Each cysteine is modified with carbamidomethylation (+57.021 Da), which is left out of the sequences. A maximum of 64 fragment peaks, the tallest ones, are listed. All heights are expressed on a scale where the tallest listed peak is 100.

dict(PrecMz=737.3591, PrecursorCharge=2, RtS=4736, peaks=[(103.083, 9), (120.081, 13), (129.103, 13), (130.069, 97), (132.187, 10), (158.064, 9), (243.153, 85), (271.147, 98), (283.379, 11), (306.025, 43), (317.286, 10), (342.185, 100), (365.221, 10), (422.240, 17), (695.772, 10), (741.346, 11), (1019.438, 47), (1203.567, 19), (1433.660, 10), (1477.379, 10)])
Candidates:
1. (+26.02)-MLAIYDGFDGFAK, good, 85%
2. none of these, speculative, 15%
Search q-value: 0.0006
Neutral mass: 1472.704 Da
Order not shown by the fragments: Y5-D9, F11-K13
Matched peaks:
| m/z | ion |
|---|---|
| 342.19 | b3 |
| 271.15 | b2 |
| 130.07 | a1 |
| 243.15 | a2 |
| 1019.44 | y9 |
| 1203.57 | y11 |
| 422.24 | y4 |
| 129.10 | y1-H2O |
| 120.08 | immonium F |
| 365.22 | y3 |
| 158.06 | b1 |

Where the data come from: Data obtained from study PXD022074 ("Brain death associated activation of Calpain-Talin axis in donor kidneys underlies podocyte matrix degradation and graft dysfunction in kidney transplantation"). In terms of species, the sample is from Homo sapiens. Biopsies homogenised in RIPA with inhibitors; pools of five per outcome separated by SDS-PAGE, lanes cut into horizontal slices, in-gel reduction, alkylation and trypsin digestion; nano-UHPLC-MS/MS on Q Exactive HF, label-free. Sample details: run type: fraction series; material: kidney cortex biopsy, pooled; fraction: gel slice 09. The digestion used trypsin. What were the spectra measured on? Q Exactive HF.